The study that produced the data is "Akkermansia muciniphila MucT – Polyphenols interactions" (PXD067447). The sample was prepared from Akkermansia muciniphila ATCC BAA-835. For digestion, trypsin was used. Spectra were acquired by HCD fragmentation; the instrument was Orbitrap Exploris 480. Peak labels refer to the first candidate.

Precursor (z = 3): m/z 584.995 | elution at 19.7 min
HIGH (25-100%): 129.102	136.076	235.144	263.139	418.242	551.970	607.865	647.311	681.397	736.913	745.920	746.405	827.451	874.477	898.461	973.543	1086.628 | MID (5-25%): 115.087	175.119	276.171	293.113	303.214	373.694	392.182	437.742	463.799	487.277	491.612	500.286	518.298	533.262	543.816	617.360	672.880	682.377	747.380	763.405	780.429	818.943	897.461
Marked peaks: a2 = 235.144, y12++ = 745.920, y1-H2O = 129.102, y13++ = 827.451, immonium Y = 136.076, y11++ = 681.397, y5 = 647.311, y13+++ = 551.970, y8 = 973.543, y7 = 874.477, b2 = 263.139, y10++ = 607.865, y3 = 418.242, y12-H2O++ = 736.913, y9 = 1086.628, y9++ = 543.816, y2 = 303.214, internal-YE = 293.113, b6 = 780.429, internal-FK = 276.171, b3 = 392.182, b6-NH3 = 763.405, y7++ = 437.742, internal-EFKI = 518.298, y8++ = 487.277, y6++ = 373.694, y13-NH3++ = 818.943, y11-NH3++ = 672.880, y4 = 533.262
Best candidate: VYEFKIVKVNDDRK
Reliability: near certain, 99%
Chemical formula: C80H129N21O23
Calculated monoisotopic mass: 1751.9570 Da
Share of listed intensity explained: 81%
Backbone bonds with an ion: 12 of 13
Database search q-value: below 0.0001
Protein match: 30S ribosomal protein S1 (Amuc_0247, B2UME1)
Protein positions: 145-158
Neutral mass: 1751.963 Da
Order taken from the database: R13-K14